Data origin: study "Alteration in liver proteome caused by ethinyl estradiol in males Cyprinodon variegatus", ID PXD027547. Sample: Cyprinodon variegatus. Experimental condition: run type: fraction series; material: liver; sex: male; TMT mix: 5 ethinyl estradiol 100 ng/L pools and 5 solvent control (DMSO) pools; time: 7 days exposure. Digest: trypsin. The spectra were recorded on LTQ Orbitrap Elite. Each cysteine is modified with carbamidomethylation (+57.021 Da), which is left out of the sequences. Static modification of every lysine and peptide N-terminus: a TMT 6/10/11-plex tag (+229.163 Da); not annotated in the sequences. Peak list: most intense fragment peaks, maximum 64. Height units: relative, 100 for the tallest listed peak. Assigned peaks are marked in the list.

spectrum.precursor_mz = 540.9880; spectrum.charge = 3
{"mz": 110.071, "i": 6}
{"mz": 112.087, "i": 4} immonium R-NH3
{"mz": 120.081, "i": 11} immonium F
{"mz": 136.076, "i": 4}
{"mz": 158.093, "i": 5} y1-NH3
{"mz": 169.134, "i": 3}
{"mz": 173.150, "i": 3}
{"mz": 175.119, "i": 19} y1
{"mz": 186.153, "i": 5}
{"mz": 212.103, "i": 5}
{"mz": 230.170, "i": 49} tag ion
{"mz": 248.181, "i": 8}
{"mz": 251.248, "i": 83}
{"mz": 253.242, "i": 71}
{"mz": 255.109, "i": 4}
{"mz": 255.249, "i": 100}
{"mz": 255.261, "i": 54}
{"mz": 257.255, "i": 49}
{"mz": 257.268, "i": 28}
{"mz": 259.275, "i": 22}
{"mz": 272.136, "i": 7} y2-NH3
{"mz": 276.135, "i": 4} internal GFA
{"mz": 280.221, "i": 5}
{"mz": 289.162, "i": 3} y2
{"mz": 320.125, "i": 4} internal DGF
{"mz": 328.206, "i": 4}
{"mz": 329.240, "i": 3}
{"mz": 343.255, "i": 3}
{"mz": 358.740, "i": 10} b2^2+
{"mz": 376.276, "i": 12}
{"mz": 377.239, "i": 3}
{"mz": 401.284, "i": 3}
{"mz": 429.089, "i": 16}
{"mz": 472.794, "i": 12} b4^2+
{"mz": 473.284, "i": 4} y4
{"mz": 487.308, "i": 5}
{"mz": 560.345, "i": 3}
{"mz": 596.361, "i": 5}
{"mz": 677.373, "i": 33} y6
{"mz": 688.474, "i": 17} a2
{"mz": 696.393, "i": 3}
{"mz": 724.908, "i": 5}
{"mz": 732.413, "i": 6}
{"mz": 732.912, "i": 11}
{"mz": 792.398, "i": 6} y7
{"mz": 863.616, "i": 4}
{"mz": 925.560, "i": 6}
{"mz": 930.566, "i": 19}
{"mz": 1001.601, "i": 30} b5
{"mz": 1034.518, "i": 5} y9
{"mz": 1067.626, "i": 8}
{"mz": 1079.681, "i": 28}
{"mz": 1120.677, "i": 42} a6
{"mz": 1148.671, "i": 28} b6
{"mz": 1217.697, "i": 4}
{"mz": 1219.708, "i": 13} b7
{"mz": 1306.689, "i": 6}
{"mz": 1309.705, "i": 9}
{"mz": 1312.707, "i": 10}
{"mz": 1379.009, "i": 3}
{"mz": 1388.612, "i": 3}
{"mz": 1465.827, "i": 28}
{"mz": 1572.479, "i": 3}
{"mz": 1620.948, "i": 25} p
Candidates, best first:
* KEIDGFALNR, very high
Modifications: only the fixed ones; Error: +1.3 ppm; Matched intensity: 33%; From protein: Crystallin, lambda 1 (A0A3Q2D7C1); Taxon: Cyprinodon variegatus